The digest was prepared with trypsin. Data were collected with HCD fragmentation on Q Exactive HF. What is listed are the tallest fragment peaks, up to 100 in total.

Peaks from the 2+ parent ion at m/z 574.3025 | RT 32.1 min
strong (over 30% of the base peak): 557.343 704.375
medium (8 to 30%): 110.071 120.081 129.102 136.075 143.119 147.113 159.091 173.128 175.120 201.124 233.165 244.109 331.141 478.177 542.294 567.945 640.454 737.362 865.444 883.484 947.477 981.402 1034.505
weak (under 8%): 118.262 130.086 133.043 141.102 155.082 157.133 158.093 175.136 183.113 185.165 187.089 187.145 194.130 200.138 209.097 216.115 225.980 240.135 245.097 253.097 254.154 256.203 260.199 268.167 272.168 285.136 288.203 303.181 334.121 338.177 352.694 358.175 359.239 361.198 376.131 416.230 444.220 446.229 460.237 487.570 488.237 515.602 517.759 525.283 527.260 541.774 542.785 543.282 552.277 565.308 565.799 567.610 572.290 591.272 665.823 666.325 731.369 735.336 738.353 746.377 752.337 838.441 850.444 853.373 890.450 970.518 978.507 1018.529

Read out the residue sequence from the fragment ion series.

Neutral precursor mass: 1146.590 Da, from m/z 574.3025 at charge 2+.

y series, C-terminal residue first, counted from water plus a proton (19.018):
y1 175.120: +156.102 = R
y2 288.203: +113.083 = L/I
y3 359.239: +71.036 = A
y5 557.343: +198.104 = a gap, perhaps P + T
y6 704.375: +147.032 = M(+15.99)
y7 890.450: +186.075 = W
y8 947.477: +57.027 = G
y9 1034.505: +87.028 = S
Step from the final y ion to the whole peptide (MH+): 113.09 = L/I

Beginning at a proton (1.007), read the b ions from the N-terminus:
b2 201.124: +200.117 = a gap, perhaps L/I + S, or T + V
b4 444.220: +243.096 = a gap, perhaps D + Q, or E + N, or G + W

The steps fix LSGWM[Oxidation][198.104 Da]ALR, where a mass stands for residues that they leave open. Each L may be isoleucine.

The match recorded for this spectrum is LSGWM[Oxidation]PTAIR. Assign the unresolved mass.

PT accounts for the 198.104 gap (calc. 198.100).
The whole peptide comes to 1146.586 Da, against 1146.590 measured.

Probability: 0.99
Ion assignments:
158.093,y(1)-NH3+
159.091,W immonium
173.128,a(2)+
175.120,y(1)+
183.113,b(2)-H2O+
201.124,b(2)+
240.135,b(3)-H2O+
288.203,y(2)+
331.141,internal-SGW
352.694,y(6)++
359.239,y(3)+
416.230,a(4)+
444.220,b(4)+
478.177,internal-SGWM[Oxidation]
517.759,y(9)++
527.260,b(5)-CH4SO+
557.343,y(5)+
704.375,y(6)+
890.450,y(7)+
947.477,y(8)+
1034.505,y(9)+